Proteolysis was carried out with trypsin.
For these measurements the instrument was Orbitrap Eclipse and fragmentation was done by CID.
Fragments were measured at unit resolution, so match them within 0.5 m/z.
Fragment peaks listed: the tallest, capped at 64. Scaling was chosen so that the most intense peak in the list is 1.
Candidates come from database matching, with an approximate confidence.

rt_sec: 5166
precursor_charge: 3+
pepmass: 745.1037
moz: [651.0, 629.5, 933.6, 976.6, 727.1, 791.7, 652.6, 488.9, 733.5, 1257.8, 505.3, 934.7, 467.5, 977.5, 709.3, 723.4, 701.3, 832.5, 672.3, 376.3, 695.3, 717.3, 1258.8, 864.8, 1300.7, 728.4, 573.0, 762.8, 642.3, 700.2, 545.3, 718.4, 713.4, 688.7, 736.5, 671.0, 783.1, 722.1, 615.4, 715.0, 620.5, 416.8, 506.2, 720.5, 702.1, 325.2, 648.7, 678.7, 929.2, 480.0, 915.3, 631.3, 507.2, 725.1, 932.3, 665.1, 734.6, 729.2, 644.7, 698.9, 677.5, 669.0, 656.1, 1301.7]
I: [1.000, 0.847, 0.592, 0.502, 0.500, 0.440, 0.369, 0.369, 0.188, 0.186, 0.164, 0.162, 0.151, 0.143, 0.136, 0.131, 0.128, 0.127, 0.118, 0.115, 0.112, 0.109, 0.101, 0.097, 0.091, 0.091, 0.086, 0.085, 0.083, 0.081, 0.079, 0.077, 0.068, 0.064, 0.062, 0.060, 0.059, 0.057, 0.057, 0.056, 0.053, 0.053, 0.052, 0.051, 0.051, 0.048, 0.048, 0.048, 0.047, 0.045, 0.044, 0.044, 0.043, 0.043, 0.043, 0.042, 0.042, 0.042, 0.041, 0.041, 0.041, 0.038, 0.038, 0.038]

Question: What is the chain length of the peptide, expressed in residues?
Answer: Number of residues: 15.

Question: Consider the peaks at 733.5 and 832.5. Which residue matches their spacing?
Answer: The two peaks differ by 99.0; this matches valine (V), residue mass 99.1.

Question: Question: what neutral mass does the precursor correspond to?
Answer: 2232.289 Da. Working: subtract the proton mass 1.00728 from the m/z, then multiply by 3.

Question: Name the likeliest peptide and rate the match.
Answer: [TMT6plex]-YILNVTPNLPNLFEK[TMT6plex] (99%)

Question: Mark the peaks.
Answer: 376.3: y1, 467.5: b6^2, 488.9: y6^2, 505.3: y2, 545.3: y7^2, 573.0: b8^2, 620.5: b9-18^2, 629.5: b9^2, 642.3: y9-17^2 or y9-18^2, 651.0: y9^2, 652.6: y3, 669.0: b10-18^2, 701.3: y10^2, 733.5: b4, 734.6: b4 iso1, 791.7: b12^2, 832.5: b5, 864.8: y13^2, 933.6: b6, 934.7: b6 iso1, 976.6: y6, 977.5: y6 iso1, 1257.8: b9, 1258.8: b9 iso1, 1300.7: y9, 1301.7: y9 iso1

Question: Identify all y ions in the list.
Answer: y1, y2, y3, y6, y7, y9, y10 and y13.